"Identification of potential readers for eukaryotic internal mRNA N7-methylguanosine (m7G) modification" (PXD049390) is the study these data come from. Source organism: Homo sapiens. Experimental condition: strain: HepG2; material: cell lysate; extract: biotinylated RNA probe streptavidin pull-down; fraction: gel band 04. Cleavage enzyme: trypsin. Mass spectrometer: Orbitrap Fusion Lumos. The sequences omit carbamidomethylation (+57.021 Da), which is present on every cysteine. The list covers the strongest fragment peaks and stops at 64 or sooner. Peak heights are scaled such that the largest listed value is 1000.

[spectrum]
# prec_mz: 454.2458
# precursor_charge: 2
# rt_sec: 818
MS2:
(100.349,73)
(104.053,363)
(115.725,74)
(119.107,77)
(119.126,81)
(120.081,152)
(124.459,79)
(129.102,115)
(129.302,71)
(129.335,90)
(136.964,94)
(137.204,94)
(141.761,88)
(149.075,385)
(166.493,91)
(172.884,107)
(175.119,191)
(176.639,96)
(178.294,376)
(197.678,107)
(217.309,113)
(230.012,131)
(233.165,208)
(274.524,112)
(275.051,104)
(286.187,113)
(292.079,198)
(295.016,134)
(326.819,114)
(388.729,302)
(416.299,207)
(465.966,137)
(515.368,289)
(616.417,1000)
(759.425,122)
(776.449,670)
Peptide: MCTVIKR
Match confidence: 99%
Modifications: only the fixed ones; Molecular formula: C37H70N12O10S2; Backbone bonds with an ion: 5 of 6; Protein: GTP-binding protein 4 (GTPBP4, Q9BZE4); Organism: Homo sapiens; Order taken from the database: I5-K6
Marked peaks: imm M 104.053 | y(1) 175.119 | y(2)-NH3 286.187 | b(2) 292.079 | y(6)^2 388.729 | y(3) 416.299 | y(4) 515.368 | y(5) 616.417 | y(6)-NH3 759.425 | y(6) 776.449